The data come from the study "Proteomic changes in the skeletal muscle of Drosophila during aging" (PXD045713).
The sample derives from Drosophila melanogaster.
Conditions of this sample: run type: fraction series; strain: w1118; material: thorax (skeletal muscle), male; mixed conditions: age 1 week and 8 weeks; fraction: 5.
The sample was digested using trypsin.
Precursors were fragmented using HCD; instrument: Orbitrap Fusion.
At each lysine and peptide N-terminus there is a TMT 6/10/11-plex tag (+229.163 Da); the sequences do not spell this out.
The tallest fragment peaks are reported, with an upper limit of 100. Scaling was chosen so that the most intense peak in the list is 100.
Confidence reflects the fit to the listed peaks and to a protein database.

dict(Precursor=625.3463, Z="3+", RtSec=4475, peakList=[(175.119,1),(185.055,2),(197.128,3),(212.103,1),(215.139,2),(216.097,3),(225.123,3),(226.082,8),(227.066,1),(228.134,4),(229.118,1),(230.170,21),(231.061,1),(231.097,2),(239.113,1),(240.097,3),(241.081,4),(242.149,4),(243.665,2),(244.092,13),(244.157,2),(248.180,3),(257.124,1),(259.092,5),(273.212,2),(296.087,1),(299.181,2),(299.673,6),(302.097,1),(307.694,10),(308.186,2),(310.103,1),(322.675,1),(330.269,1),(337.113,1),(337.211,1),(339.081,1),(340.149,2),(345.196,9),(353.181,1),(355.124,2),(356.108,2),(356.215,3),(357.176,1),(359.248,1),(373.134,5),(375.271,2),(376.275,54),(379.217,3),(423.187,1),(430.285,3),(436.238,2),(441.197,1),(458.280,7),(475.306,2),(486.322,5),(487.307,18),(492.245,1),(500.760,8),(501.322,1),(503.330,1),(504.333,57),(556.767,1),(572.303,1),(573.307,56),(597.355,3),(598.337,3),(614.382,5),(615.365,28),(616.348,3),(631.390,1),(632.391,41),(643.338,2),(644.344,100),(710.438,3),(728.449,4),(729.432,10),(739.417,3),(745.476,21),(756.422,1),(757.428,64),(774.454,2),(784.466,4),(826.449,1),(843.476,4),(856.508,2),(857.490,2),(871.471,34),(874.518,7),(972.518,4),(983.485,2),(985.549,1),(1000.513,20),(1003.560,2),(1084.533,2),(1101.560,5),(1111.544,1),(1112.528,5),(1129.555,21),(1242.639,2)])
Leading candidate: DIDALNEELQQK
Confidence: 99%
Not ruled out: none
Chemical formula: C75[13C]8H138N18[15N]2O28; Mass error: -1.5 ppm; Matched intensity: 86%; Bond coverage: 11 of 11; Protein match: Kinesin heavy chain (Khc, P17210); Residues: 531-542; Species: Drosophila melanogaster; Precursor neutral mass: 1873.017 Da
Annotation:
mz,ion
216.097,int(NE-CO)
226.082,int(NE-H2O)
228.134,int(LN)
229.118,int(ID)
230.170,intact tag
231.097,int(EE-CO)
241.081,int(EE-H2O)
242.149,int(LQ)
244.092,int(NE)
244.157,y2-NH3²⁺
257.124,int(QQ)
259.092,int(EE)
308.186,y3-NH3²⁺
345.196,b1
355.124,int(NEE-H2O)
357.176,int(LNE)
359.248,y1-NH3
373.134,int(NEE)
376.275,y1
430.285,a2
458.280,b2
486.322,y2-H2O
487.307,y2-NH3
504.333,y2
573.307,b3
614.382,y3-H2O
615.365,y3-NH3
616.348,a4
632.391,y3
644.344,b4
728.449,y4-NH3
729.432,a5
739.417,b5-H2O
745.476,y4
756.422,y11-H2O²⁺
757.428,b5
843.476,a6
856.508,y5-H2O
857.490,y5-NH3
871.471,b6
874.518,y5
972.518,a7
983.485,b7-NH3
985.549,y6-H2O
1000.513,b7
1003.560,y6
1101.560,a8
1111.544,b8-H2O
1112.528,b8-NH3
1129.555,b8
1242.639,b9